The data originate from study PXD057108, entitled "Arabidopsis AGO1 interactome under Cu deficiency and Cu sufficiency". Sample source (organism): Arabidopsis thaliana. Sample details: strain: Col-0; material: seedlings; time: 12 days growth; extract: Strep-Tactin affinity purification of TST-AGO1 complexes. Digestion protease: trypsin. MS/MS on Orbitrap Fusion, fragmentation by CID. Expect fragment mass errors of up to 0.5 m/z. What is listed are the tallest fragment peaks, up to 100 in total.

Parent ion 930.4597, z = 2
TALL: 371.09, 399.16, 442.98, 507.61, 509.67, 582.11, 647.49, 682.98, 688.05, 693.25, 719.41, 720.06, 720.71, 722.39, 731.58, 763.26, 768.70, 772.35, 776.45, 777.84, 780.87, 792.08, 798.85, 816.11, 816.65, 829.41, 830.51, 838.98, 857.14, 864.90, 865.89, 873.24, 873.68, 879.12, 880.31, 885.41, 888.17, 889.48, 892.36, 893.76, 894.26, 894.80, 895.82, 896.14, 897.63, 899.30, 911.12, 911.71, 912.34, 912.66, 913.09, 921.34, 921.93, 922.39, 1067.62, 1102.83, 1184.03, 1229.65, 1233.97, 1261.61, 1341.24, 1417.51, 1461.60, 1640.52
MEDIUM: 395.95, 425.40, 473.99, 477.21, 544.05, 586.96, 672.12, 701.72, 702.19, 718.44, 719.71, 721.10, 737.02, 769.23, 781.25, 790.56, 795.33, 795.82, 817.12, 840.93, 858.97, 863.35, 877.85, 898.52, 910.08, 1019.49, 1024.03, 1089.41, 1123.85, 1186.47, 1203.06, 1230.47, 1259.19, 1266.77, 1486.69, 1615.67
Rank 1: SPDVSNGNAELEGSTVKR, probability 0.90
Elemental formula: C75H126N24O31; Theoretical neutral mass: 1858.9021 Da; Error: +1.5 ppm; Bond coverage: 8 of 17; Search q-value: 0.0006; Residues whose order the peaks leave open: S1-D3, N6-N8, G13-R18
Fragment ions:
647.49  y6
776.45  y7
889.48  y8
509.67  y9²⁺
1089.41  y10
688.05  y13²⁺
1461.60  y14
731.58  y14²⁺
780.87  y15²⁺
399.16  b4
582.11  b6-H2O
371.09  a4
921.34  parent-H2O²⁺